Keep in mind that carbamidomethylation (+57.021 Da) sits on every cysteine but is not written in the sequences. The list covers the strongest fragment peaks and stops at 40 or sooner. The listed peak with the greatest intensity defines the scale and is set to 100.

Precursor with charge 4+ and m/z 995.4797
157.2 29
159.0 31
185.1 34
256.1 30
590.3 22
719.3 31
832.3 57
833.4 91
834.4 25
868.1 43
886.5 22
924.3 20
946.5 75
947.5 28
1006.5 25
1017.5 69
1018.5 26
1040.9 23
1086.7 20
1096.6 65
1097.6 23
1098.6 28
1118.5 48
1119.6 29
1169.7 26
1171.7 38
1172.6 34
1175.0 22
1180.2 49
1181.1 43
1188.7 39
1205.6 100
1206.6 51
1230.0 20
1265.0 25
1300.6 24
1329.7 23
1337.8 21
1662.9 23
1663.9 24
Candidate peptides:
- LSNGSEWLFHGKDEEEMLSWLQGVSTAINESQSIR at M+1: 35%
- LSN[+0.9840]GSEWLFHGKDEEEMLSWLQGVSTAINESQSIR: 35%
Measured neutral mass: 3977.890 Da (M+1 peak)
Matched peaks for the leading candidate:
157.2 y1-H2O
159.0 imm. W
590.3 y5
719.3 y6
833.4 y7
834.4 y7 13C
946.5 y8
947.5 y8 13C
1006.5 a9
1017.5 y9
1018.5 y9 13C
1086.7 b19-H2O++
1118.5 y10
1119.6 y10 13C
1171.7 b10
1172.6 b10 13C
1188.7 b20++
1205.6 y11
1206.6 y11 13C
1337.8 b23++

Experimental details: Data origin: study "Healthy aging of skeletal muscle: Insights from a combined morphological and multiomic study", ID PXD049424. The material is from Homo sapiens. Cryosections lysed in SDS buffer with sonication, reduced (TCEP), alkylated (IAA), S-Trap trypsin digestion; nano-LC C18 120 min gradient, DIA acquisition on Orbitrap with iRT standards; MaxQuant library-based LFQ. Recorded for this sample: material: skeletal muscle biopsy; clinical group: healthy (no neuromuscular disorder); extract: whole tissue protein lysate, tryptic digest. The peptides result from digestion with trypsin. How were the spectra acquired? On Orbitrap Fusion Lumos, using HCD. Fragments were measured at unit resolution, so match them within 0.5 m/z.